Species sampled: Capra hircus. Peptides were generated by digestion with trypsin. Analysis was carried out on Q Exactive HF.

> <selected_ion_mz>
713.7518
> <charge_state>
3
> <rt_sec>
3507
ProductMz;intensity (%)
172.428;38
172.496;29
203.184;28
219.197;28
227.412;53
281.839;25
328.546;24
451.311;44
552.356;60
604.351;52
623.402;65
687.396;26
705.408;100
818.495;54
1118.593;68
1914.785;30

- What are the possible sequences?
    (itraq8)-GLETIANDVVSLATK(itraq8) | high

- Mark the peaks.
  [(451.31, "y1"), (552.36, "y2"), (604.35, "b3"), (623.40, "y3"), (687.40, "b4-H2O"), (705.41, "b4"), (818.50, "b5"), (1118.59, "b8")]